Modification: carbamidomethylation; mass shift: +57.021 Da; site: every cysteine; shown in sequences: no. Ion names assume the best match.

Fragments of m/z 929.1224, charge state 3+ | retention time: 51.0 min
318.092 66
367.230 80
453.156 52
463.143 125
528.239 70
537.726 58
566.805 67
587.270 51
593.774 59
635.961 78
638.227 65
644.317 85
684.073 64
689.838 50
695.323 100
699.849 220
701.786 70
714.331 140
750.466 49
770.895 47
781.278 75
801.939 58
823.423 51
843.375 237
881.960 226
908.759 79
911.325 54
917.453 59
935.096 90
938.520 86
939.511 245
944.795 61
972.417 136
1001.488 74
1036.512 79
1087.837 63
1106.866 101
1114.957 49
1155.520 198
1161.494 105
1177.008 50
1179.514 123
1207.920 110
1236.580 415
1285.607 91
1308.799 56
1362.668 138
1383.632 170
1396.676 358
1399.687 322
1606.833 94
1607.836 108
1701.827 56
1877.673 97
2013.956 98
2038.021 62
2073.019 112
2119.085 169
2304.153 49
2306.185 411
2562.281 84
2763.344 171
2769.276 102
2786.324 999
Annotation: 714.331 y(6), 843.375 y(7) +E, 972.417 y(8) +E, 593.774 y(10)(2+) +TL, 1396.676 y(12) +PL, 1606.833 y(14) +PI, 881.960 y(15)(2+) +R, 938.520 y(16)(2+) +I, 2119.085 y(18) +NE, 318.092 b(3) +DDS, 781.278 b(6) +YWN, 1179.514 b(9) +EIR, 695.323 b(11)(2+) +PI, 1036.512 b(17)(2+), 689.838 y(12)-18(2+), 463.143 b(4)-18, 1161.494 b(9)-18, 1607.836 y(14) 13C
Proposed sequence: DDSYWNEIRPIPLTLEESTDYTK - probable, 90%
Modified residues: none
Monoisotopic mass: 2784.3130 Da
Intensity explained: 29%
Backbone bonds with an ion: 11 of 22
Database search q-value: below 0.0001
Protein match: Carboxypeptidase-like regulatory domain-containing protein (Fjoh_0129, A5FNP6)
Location: 377-399
Organism: Flavobacterium johnsoniae

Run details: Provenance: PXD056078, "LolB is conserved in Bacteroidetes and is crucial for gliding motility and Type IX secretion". The specimen is from Flavobacterium johnsoniae. Protein digestion was performed with trypsin. Tandem mass spectra were obtained on timsTOF Pro.